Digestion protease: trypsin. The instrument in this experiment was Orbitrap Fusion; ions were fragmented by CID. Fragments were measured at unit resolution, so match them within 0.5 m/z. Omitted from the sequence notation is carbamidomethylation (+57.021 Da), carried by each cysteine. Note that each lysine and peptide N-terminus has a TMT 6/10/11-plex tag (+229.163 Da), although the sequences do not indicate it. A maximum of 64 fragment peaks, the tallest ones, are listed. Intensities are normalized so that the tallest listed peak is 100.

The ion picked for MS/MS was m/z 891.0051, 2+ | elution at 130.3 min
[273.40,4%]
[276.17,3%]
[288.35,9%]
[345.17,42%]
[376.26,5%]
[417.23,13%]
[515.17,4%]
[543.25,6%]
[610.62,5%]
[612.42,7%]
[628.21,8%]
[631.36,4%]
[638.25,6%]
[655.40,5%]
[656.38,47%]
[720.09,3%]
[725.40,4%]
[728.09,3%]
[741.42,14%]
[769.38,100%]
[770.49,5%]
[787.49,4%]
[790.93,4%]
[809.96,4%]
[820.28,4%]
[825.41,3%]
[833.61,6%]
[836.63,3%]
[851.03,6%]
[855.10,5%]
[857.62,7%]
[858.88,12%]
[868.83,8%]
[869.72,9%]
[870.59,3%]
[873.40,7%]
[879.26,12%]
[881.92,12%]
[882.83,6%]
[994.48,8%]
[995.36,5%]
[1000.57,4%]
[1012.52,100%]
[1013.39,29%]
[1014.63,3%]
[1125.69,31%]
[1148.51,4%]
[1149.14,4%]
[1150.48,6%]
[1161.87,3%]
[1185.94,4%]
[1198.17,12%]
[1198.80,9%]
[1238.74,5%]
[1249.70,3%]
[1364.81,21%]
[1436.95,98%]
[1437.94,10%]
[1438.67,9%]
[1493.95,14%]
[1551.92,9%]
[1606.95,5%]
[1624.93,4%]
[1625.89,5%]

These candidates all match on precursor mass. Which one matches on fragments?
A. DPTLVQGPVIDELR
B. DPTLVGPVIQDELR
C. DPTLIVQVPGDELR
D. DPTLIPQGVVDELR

D, DPTLIPQGVVDELR. Compare the matched b and y ions: 12 for A, 12 for B, 15 for C and 18 for D.

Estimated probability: 0.99
Labelled peaks: y2 288.35, b1 345.17, y3 417.23, b3 543.25, a4 628.21, y5 631.36, b4-H2O 638.25, b4 656.38, a5 741.42, b5 769.38, y7 787.49, precursor-H2O++ 881.92, b7 994.48, b7 iso1 995.36, y9 1012.52, y9 iso1 1013.39, y10 1125.69, b9 1150.48, y11 1238.74, b10 1249.70, b11 1364.81, y13 1436.95, y13 iso1 1437.94, b12 1493.95, b13 1606.95